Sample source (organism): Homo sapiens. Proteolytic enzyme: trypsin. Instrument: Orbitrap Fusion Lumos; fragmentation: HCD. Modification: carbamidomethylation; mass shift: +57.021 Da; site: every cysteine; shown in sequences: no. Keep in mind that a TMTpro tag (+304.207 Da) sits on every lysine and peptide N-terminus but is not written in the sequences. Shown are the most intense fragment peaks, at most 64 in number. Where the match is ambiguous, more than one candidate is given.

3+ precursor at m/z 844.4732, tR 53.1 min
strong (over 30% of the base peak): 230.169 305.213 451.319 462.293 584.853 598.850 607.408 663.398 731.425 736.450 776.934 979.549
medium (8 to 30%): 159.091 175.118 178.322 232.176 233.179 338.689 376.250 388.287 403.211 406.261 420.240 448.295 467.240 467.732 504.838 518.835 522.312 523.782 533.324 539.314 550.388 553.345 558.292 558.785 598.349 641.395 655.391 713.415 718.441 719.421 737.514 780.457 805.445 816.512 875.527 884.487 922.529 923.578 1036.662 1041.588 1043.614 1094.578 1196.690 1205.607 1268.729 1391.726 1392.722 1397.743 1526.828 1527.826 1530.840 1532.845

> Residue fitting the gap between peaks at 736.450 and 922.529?
The residue mass of tryptophan (W) is 186.079, which matches the gap of 186.079.

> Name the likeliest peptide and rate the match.
1. KGEICIQDGWEGVK (99%)

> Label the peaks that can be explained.
immonium W at 159.091 | cleaved tag at 305.213 | y1 at 451.319 | b3++ at 462.293 | b4++ at 518.835 | y2 at 550.388 | b5++ at 598.850 | y3 at 607.408 | b6++ at 655.391 | y4-H2O at 718.441 | b7++ at 719.421 | y4 at 736.450 | b1 at 737.514 | b8++ at 776.934 | b9++ at 805.445 | y5 at 922.529 | b3 at 923.578 | y6 at 979.549 | b4 at 1036.662 | y7 at 1094.578 | b5 at 1196.690 | y8-NH3 at 1205.607

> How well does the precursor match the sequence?
Using the theoretical m/z of 844.4751, one obtains an error of -2.3 ppm.